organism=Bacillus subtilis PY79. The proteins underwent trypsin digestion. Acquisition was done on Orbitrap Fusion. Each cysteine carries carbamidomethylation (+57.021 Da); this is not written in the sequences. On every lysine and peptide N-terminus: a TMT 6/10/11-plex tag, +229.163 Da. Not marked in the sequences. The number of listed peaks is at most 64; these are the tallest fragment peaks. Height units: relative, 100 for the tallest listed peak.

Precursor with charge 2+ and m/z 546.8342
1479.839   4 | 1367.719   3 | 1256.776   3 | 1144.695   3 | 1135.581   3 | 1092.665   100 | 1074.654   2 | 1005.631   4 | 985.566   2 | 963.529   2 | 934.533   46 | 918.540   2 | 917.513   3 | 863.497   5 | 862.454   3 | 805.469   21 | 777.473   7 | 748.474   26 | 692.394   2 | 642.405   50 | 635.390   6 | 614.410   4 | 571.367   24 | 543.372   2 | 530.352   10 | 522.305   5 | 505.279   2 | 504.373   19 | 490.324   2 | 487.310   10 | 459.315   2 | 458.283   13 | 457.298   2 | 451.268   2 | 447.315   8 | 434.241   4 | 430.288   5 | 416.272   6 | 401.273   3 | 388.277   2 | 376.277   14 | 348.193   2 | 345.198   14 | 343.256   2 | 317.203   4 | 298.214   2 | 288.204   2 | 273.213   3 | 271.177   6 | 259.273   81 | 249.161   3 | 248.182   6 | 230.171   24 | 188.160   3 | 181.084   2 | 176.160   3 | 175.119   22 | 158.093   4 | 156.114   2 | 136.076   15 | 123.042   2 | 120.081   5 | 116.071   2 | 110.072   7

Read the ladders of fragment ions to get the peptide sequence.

Neutral mass 1091.654 Da (precursor m/z 546.8342, 2+).

y series, C-terminal end first, starting from the mass of water plus a proton (19.018):
y1 175.119: +156.101 = R
y2 288.204: +113.085 = L/I
y3 451.268: +163.064 = Y
y4 522.305: +71.037 = A
y5 635.390: +113.085 = L/I
y6 748.474: +113.084 = L/I
From the final y ion to the full peptide (MH+): 344.19 = D with the terminal +229.16

b ions: N-terminus first, starting mass one proton (1.007):
b1 345.198: +344.191 = D with the terminal +229.16
b2 458.283: +113.085 = L/I
b3 571.367: +113.084 = L/I
b4 642.405: +71.038 = A
b5 805.469: +163.064 = Y
How far from the last b ion to MH+ minus water? 269.18 = a gap (could be L/I + R, in either order)

The peptide that matches is DILAYLR, with a calculated mass of 1091.654 Da. The masses do not tell L from I, so that choice is not read from the ladders.

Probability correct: 99%
Fragment annotation:
1092.665	parent
642.405	b(4)
748.474	y(6)
230.171	cleaved tag
571.367	b(3)
175.119	y(1)
805.469	b(5)
136.076	Imm-Y
345.198	b(1)
458.283	b(2)
777.473	a(5)
271.177	y(2)-NH3
635.390	y(5)
430.288	a(2)
522.305	y(4)
158.093	y(1)-NH3
434.241	y(3)-NH3
614.410	a(4)
317.203	a(1)
288.204	y(2)
451.268	y(3)
348.193	internal-LAY
543.372	a(3)
298.214	internal-ILA
505.279	y(4)-NH3